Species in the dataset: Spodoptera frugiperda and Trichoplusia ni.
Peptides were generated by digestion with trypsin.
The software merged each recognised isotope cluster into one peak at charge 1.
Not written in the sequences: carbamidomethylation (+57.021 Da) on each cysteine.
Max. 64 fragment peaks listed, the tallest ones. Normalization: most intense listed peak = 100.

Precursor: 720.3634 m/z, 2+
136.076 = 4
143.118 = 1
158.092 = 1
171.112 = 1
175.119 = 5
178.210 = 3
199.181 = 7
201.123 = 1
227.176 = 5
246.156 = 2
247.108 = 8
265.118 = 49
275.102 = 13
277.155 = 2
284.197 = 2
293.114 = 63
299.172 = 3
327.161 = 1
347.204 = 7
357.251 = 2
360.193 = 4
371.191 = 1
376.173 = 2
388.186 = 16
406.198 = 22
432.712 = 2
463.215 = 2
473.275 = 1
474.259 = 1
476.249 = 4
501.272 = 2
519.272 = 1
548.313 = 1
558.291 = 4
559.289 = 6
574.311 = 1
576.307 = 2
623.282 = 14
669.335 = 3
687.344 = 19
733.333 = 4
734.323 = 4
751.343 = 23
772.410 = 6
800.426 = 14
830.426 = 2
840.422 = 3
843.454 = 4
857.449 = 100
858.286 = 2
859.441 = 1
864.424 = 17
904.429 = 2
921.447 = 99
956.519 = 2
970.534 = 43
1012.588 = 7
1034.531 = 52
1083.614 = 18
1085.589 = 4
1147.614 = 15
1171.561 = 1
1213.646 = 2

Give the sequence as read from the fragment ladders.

The precursor sits at m/z 720.3634 with charge 2+, so the neutral mass is 1438.712 Da.

From a start of water plus a proton (19.018), the y ions read from the C-terminal end:
y1 175.119: +156.101 = R
y2 246.156: +71.037 = A
y3 347.204: +101.048 = T
y4 476.249: +129.045 = E
y5 623.282: +147.033 = M(+15.99)
y6 751.343: +128.061 = Q
y7 864.424: +113.081 = L/I
y8 921.447: +57.023 = G
y9 1034.531: +113.084 = L/I
y10 1147.614: +113.083 = L/I
Between the last y ion and the whole peptide (MH+): 292.11 = a gap consistent with E + Y

b ladder from the N-terminus, baseline proton = 1.007:
b2 293.114: +292.107 = a gap consistent with E + Y
b3 406.198: +113.084 = L/I
b5 576.307: +170.109 = a gap consistent with A + V, or G + L/I

Combined: [292.107]LLGLQM[Oxidation]ETAR. These steps give only the mass of each gap. L is written for L/I.

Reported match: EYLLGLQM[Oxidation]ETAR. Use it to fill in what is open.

292.107: EY, 292.106 by calculation
Peptide mass: 1438.713 Da (calculated).

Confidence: 99%
Identified fragments: {"136.076": "immonium Y", "143.118": "int(LG-CO)", "158.092": "y1-NH3", "171.112": "int(LG)", "175.119": "y1", "199.181": "int(LL-CO)", "227.176": "int(LL)", "246.156": "y2", "265.118": "a2", "275.102": "b2-H2O", "277.155": "int(YL)", "284.197": "int(LLG)", "293.114": "b2", "299.172": "int(GLQ)", "347.204": "y3", "376.173": "y6^2", "388.186": "b3-H2O", "406.198": "b3", "432.712": "y7^2", "476.249": "y4", "501.272": "b4-H2O", "558.291": "b5-H2O", "574.311": "y10^2", "576.307": "b5", "623.282": "y5", "687.344": "y6-CH4SO", "733.333": "y6-H2O", "751.343": "y6", "800.426": "b7-NH3", "857.449": "y8-CH4SO", "864.424": "y7", "904.429": "y8-NH3", "921.447": "y8", "970.534": "y9-CH4SO", "1034.531": "y9", "1083.614": "y10-CH4SO", "1147.614": "y10"}